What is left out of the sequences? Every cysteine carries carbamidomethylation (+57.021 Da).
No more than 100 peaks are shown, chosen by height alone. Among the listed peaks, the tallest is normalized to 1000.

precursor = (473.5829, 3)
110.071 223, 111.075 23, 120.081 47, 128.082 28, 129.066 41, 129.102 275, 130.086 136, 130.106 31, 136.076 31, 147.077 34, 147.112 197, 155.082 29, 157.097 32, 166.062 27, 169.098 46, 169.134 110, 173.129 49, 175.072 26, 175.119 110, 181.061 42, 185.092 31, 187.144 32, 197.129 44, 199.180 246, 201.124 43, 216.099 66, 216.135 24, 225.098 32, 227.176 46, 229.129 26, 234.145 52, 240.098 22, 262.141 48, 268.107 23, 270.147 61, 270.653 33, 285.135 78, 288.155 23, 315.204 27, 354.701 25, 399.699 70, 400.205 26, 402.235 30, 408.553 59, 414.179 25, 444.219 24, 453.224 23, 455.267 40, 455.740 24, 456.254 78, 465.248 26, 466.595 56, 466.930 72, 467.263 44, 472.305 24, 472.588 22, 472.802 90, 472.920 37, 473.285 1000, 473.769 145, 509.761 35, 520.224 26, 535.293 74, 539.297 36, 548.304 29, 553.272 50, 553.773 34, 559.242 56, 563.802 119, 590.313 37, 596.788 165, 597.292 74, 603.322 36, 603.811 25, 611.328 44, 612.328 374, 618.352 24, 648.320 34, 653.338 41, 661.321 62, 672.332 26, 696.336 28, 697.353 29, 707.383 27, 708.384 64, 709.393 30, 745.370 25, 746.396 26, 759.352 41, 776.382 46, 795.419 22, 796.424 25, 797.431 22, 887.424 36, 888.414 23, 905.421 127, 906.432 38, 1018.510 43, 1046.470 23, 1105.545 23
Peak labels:
- y1-H2O, 129.102
- y1-NH3, 130.086
- y1-H2O iso1, 130.106
- y1, 147.112
- a2, 199.180
- b2, 227.176
- y2, 262.141
- int(ISS-H2O), 270.147
- int(ISS), 288.155
- y7++, 453.224
- y8++, 509.761
- y4, 520.224
- y9++, 553.272
- y9++ iso1, 553.773
- y10++, 596.788
- y10++ iso1, 597.292
- y5, 648.320
- y11++, 653.338
- y6-NH3, 759.352
- y6, 776.382
- y7-H2O, 887.424
- y7-NH3, 888.414
- y7, 905.421
- y8, 1018.510
- y9, 1105.545
Possible peptides:
1) IISSIEQKEEN[+0.9840]K: firm
Modifications: deamidation on N11
Formula: C60H103N15O24
Theoretical neutral mass: 1417.7300 Da
Share of listed intensity explained: 29%
Measured neutral mass: 1417.727 Da
Stretches of unproven order: none

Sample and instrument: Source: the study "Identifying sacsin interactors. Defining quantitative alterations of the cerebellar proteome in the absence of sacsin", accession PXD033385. Organisms in this study: Homo sapiens and Mus musculus. Recorded for this sample: strain: C57BL/6; material: cerebellum; genotype: wild type; extract: whole tissue lysate (8 M urea); method: Orbitrap Exploris 480. Digested with trypsin. Fragmented using HCD.